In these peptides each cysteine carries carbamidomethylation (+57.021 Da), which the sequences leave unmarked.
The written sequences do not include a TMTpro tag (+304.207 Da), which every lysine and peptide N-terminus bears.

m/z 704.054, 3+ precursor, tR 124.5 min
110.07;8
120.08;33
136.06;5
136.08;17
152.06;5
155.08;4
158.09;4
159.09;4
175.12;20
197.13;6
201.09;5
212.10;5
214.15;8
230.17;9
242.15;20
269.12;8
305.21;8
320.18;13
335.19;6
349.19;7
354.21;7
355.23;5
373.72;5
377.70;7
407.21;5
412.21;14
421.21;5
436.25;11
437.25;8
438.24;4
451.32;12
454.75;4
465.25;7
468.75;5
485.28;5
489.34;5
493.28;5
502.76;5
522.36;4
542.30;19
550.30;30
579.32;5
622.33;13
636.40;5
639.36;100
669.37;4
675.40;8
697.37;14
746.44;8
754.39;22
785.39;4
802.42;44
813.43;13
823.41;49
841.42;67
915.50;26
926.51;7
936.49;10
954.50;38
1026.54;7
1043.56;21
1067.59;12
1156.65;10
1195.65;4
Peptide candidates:
  MGGFGSIIQLYPGGGPVR | 99%
Modified residues: only the fixed ones
Calculated mass: 2109.1366 Da
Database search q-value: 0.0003
Observed mass: 2109.140 Da
Order taken from the database: G14-V17
Fragment assignments: 120.08 F immonium | 136.08 Y immonium | 155.08 int(PG) | 158.09 y1-NH3 | 175.12 y1 | 197.13 int(PV) | 212.10 int(PGG) | 214.15 int(IQ-CO) | 242.15 int(IQ) | 269.12 int(PGGG) | 305.21 tag ion | 320.18 y7²⁺ | 354.21 y3-NH3 | 355.23 int(IIQ) | 436.25 b1 | 465.25 int(PGGGPV) | 485.28 y5 | 493.28 b2 | 542.30 y6 | 550.30 b3 | 622.33 y7-NH3 | 639.36 y7 | 669.37 a4 | 697.37 b4 | 754.39 b5 | 785.39 y8-NH3 | 802.42 y8 | 813.43 a6 | 823.41 b6-H2O | 841.42 b6 | 915.50 y9 | 926.51 a7 | 936.49 b7-H2O | 954.50 b7 | 1026.54 y10-NH3 | 1043.56 y10 | 1067.59 b8 | 1156.65 y11 | 1195.65 b9

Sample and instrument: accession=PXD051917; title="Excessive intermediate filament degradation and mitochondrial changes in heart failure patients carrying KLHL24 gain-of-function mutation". Species: Homo sapiens. The sample was digested using trypsin. Acquisition details: instrument Orbitrap Exploris 480, fragmentation HCD.